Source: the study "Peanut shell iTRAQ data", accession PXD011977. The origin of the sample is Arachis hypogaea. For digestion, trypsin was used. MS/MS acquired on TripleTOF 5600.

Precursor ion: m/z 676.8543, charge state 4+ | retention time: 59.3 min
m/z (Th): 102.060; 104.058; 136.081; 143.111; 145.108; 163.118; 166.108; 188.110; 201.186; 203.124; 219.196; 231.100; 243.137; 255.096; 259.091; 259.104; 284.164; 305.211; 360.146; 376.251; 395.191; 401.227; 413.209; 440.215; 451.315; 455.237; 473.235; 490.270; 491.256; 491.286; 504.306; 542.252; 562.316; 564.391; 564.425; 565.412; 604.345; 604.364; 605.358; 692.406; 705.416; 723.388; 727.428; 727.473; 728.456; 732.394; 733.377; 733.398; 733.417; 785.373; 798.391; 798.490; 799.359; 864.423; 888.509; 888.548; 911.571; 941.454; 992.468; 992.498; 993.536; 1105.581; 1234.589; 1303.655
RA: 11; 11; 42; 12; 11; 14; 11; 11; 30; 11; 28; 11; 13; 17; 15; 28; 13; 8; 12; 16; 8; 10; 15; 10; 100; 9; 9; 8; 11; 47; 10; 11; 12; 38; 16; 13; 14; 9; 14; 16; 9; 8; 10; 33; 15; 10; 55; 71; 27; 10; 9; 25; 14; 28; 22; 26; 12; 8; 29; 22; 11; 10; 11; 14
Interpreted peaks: 451.315: y1 +K(+304.21) | 727.473: y3 +YL | 798.490: y4 +A | 911.571: y5 +L | 692.406: y9++ | 376.251: b1 +(+304.21)-A | 491.286: b2 +D | 604.364: b3 +L | 733.398: b4 +E | 992.498: b6 +MQ | 1105.581: b7 +I | 1303.655: b9-H2O | 305.211: cleaved tag
ID: (+304.21)-ADLEMQIESLTEELAYLK(+304.21), probability 0.99
Modified residues: an iTRAQ 8-plex tag on the N-terminus and an iTRAQ 8-plex tag on K18
Elemental formula: C106[13C]14H198N26[15N]2O39S
Matched intensity: 32%
Protein match: Keratin, type I cytoskeletal 10 (KRT10, P13645)
Species: Homo sapiens